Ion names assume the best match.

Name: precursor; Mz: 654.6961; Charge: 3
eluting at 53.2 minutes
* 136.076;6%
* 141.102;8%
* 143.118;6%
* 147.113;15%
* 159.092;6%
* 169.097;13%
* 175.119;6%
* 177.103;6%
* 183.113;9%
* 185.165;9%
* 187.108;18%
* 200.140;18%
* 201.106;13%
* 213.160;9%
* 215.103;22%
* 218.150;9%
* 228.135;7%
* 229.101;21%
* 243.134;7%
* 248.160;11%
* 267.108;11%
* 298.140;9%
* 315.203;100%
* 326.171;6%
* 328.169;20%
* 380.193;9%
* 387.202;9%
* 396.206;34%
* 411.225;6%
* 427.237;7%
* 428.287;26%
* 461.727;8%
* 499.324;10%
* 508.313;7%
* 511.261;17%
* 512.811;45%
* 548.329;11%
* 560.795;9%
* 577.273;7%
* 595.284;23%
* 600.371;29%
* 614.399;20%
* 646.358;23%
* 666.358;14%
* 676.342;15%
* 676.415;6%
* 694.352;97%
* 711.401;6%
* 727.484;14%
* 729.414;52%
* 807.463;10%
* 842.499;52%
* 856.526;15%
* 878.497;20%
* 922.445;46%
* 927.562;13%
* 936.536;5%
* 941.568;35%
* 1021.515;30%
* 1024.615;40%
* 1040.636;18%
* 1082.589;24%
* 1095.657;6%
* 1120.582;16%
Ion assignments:
internal-PA-CO 141.102
y1 147.113
internal-PA 169.097
internal-VL-CO 185.165
y2-H2O 200.140
internal-PM-CO 201.106
internal-VL 213.160
y2 218.150
internal-AGV 228.135
internal-PM 229.101
internal-LE 243.134
b2 267.108
y3 315.203
internal-VPM 328.169
b3 380.193
b8-H2O++ 387.202
b8++ 396.206
internal-VPMV 427.237
y4 428.287
b9++ 461.727
y5 499.324
b10++ 511.261
b11++ 560.795
b6-H2O 577.273
b6 595.284
y6 600.371
a7 666.358
b7-H2O 676.342
b7 694.352
y7-H2O 711.401
y7 729.414
y8 842.499
b9 922.445
y9 941.568
b10 1021.515
y10 1040.636
b11 1120.582
Putative peptide: EHLSAGVPMVVLETALPAK
Confidence: near certain, 99%
Other candidates: none close
Error: +0.5 ppm
Matched intensity: 69%
Bond coverage: 15 of 18
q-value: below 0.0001
Organism: Cupriavidus necator
Measured neutral mass: 1961.066 Da

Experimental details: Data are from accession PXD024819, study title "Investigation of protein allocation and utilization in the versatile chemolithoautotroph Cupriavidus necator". Origin (species): Cupriavidus necator H16. Recorded for this sample: strain: H16 (DSM 428); genome: GCA_000009285.2; material: whole cells; setting: chemostat steady state; medium: minimal medium, ammonium limitation (fructose carbon source); dilution rate: 0.25 per hour. Digestion was done with trypsin. Instrument: Q Exactive HF (fragmentation by HCD).